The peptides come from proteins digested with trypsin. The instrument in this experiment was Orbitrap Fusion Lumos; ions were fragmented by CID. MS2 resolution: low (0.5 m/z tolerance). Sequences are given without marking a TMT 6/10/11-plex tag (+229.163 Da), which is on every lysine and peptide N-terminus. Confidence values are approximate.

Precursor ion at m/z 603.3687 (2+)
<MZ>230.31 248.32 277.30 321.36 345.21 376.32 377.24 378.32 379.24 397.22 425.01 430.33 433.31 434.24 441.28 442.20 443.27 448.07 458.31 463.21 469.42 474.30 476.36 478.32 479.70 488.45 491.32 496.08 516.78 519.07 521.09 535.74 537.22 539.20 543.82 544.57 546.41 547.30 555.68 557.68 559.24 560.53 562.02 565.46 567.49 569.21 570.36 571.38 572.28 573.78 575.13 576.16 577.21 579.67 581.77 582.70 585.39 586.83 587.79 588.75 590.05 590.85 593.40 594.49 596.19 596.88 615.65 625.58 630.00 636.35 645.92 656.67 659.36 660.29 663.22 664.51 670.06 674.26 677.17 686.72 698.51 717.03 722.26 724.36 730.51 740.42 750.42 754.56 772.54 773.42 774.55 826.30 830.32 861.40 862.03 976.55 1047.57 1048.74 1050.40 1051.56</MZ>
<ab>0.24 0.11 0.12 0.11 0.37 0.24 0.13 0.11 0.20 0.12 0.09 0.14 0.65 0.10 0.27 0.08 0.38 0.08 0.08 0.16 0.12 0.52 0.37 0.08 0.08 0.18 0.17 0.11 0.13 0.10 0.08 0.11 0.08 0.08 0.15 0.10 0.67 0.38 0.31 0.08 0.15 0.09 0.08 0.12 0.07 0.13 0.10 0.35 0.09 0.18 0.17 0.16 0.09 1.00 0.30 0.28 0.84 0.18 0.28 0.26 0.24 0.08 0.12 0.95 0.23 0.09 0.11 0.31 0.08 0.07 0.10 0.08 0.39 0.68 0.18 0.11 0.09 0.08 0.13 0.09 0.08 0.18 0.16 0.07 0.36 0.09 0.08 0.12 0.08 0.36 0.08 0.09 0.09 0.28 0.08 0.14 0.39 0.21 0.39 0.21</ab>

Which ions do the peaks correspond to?
376.32 is y1 +K | 433.31 is y2 +G | 546.41 is y3 +L | 659.36 is y4 +L | 730.51 is y5 +A | 345.21 is b1 +D | 476.36 is b2 +M | 660.29 is b4 +AL | 773.42 is b5 +L | 458.31 is b2-H2O | 594.49 is prec-H2O²⁺ | 434.24 is y2 iso1 | 774.55 is b5 iso1

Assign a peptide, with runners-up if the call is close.
1) DMALLGK (99%)

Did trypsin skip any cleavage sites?
None present.

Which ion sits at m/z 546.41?
The signal at m/z 546.41 corresponds to y3, namely the last 3 residues (LGK), charge 1+.

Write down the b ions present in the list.
b1, b2, b4 and b5.

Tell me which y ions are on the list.
y1, y2, y3, y4 and y5.